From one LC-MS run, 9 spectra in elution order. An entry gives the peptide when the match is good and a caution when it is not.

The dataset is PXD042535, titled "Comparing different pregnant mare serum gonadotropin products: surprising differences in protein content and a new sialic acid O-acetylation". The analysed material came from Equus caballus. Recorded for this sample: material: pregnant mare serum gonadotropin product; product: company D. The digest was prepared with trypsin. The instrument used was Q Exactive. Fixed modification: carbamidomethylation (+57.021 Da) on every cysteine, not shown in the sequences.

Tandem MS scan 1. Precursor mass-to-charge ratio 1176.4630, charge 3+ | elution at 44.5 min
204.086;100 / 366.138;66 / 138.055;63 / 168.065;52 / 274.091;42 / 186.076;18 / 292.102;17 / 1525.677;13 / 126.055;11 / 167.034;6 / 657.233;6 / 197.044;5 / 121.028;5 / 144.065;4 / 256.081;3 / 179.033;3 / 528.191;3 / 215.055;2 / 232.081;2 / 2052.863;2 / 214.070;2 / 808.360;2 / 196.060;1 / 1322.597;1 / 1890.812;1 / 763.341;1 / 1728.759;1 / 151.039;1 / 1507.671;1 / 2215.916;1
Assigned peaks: none made
Proposed sequence: unassigned
Neutral mass: 3526.367 Da

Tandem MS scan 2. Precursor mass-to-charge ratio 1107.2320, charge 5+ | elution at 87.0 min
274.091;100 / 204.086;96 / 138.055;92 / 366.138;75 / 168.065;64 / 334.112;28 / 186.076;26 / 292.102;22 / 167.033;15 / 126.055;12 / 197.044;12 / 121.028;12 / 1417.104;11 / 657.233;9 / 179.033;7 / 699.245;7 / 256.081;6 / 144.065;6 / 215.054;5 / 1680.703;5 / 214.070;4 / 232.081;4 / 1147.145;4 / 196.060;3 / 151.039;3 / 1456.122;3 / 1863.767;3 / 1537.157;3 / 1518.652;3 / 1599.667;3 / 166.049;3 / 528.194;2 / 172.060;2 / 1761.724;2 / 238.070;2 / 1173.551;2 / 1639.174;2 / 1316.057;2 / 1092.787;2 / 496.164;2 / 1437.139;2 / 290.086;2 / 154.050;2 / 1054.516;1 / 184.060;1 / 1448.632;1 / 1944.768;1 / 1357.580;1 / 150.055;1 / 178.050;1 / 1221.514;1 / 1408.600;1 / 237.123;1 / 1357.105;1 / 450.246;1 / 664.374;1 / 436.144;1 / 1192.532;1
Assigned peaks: none made
Proposed sequence: unidentified
Neutral mass: 5531.124 Da

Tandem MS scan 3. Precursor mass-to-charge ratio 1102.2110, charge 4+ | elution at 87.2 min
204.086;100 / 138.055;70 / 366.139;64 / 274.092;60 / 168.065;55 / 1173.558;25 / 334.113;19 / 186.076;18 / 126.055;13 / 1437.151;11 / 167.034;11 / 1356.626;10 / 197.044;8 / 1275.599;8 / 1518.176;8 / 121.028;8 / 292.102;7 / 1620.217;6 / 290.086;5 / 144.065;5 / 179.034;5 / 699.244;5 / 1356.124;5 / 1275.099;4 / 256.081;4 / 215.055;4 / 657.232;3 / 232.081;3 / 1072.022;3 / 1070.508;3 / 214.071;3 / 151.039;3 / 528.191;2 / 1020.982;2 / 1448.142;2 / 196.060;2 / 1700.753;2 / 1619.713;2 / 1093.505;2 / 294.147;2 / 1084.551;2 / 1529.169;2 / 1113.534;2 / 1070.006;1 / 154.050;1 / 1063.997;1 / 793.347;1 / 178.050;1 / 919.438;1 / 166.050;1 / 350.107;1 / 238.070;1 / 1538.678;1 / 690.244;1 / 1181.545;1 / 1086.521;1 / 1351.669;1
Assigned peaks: none made
Proposed sequence: unknown
Neutral mass: 4404.815 Da

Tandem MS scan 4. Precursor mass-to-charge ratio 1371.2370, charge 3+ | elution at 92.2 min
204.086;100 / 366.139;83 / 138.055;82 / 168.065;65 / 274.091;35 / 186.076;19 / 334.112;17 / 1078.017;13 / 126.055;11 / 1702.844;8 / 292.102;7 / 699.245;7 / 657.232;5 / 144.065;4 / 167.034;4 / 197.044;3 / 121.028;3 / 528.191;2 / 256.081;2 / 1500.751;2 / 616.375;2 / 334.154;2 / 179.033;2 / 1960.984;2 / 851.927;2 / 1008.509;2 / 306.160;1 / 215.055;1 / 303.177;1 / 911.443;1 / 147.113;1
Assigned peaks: none made
Proposed sequence: not identified
Neutral mass: 4110.689 Da

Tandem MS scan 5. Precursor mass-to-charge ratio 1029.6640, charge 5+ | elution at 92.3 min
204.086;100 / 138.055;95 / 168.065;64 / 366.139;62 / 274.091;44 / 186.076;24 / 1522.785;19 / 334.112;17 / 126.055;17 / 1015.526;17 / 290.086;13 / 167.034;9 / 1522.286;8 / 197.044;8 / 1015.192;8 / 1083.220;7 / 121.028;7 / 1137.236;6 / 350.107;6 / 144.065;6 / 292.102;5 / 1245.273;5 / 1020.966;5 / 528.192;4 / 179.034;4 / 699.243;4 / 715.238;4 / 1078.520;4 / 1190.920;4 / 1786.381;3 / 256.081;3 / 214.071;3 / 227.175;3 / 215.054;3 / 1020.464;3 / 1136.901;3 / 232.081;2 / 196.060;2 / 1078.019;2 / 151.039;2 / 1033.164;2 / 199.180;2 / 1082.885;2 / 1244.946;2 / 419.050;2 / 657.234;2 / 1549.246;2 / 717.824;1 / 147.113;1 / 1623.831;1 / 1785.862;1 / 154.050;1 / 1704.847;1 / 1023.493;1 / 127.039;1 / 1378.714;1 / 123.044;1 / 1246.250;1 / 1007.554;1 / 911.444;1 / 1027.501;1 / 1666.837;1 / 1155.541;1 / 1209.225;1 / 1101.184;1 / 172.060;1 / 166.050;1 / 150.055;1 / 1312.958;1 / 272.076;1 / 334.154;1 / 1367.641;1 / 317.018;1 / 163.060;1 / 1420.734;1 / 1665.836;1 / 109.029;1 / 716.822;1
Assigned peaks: none made
Proposed sequence: unknown
Neutral mass: 5143.284 Da

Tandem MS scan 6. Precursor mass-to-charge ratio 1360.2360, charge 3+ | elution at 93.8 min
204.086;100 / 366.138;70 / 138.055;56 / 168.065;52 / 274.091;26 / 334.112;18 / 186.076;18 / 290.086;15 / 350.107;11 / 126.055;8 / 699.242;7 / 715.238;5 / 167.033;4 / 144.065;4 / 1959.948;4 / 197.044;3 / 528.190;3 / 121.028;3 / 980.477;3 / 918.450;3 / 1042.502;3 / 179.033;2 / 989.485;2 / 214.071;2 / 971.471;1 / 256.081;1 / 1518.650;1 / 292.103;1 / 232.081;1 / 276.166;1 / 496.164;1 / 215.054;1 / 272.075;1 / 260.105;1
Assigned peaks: none made
Proposed sequence: unknown
Neutral mass: 4077.686 Da

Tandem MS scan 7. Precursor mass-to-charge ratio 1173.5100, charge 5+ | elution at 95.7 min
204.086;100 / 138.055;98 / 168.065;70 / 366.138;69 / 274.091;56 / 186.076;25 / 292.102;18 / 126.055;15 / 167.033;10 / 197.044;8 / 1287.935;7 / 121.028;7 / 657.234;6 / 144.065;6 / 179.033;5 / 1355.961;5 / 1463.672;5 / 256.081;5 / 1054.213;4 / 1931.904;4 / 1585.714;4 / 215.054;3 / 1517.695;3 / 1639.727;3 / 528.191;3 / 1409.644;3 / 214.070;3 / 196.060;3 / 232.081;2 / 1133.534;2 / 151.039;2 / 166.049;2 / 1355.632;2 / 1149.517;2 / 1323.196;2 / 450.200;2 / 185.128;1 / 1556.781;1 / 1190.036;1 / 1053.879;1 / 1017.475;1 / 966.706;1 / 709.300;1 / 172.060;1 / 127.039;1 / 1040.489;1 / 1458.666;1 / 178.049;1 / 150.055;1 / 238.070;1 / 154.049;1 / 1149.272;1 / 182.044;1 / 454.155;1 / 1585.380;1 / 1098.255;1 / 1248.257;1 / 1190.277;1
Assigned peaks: none made
Proposed sequence: no confident match
Neutral mass: 5862.514 Da

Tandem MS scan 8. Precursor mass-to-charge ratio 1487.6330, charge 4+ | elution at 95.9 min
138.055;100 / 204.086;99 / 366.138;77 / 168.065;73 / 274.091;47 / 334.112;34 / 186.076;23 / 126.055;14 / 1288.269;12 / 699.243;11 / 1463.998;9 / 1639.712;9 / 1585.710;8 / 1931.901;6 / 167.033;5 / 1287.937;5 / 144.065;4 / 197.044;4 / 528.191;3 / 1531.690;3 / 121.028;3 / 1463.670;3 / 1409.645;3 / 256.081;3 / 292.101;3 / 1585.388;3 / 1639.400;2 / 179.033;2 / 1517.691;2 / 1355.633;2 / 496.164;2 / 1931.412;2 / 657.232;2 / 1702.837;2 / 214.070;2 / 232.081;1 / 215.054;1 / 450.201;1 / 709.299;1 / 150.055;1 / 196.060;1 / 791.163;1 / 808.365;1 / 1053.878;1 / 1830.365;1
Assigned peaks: none made
Proposed sequence: no confident match
Neutral mass: 5946.503 Da

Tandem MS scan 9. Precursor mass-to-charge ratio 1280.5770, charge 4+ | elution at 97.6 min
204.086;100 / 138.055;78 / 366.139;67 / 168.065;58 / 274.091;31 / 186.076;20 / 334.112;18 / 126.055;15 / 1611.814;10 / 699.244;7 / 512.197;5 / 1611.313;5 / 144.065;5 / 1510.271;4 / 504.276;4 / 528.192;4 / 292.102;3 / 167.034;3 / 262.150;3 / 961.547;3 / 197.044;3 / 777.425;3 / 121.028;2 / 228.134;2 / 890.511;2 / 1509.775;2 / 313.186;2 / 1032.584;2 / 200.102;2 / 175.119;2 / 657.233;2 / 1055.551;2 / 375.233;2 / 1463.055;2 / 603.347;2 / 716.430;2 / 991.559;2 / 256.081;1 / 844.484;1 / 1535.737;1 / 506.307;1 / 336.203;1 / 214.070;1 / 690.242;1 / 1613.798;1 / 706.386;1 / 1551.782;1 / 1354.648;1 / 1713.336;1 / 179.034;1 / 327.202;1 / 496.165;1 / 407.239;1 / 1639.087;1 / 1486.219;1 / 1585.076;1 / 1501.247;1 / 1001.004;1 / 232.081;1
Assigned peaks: 175.119 = y1 | 262.150 = y2 | 375.233 = y3 | 504.276 = y4 | 603.347 = y5 | 716.430 = y6 | 844.484 = y7 | 991.559 = y8 | 336.203 = b3 | 407.239 = b4 | 506.307 = b5 | 706.386 = b7 | 777.425 = b8 | 890.511 = b9 | 961.547 = b10 | 1032.584 = b11 | 138.055 = oxonium HexNAc fragment | 144.065 = oxonium HexNAc fragment | 168.065 = oxonium HexNAc-2H2O | 186.076 = oxonium HexNAc-H2O | 204.086 = oxonium HexNAc | 274.091 = oxonium NeuAc-H2O | 292.102 = oxonium NeuAc | 366.139 = oxonium HexHexNAc | 512.197 = oxonium HexHexNAcFuc | 528.192 = oxonium Hex2HexNAc | 657.233 = oxonium HexHexNAcNeuAc | 1509.775 = Y0^2+ | 1611.313 = Y1^2+ | 200.102 = AQ internal | 327.202 = AALA internal | 1510.271 = Y0^2+ isotope | 1611.814 = Y1^2+ isotope
Proposed sequence: VVHAVEAALAAFNAQNN[+2100.7615]GSYFQLVEISR
Confidence: 90%
Taxon: Equus caballus
Neutral mass: 5118.279 Da
Order taken from the database: V1-H3, E6-A7, F12-Y20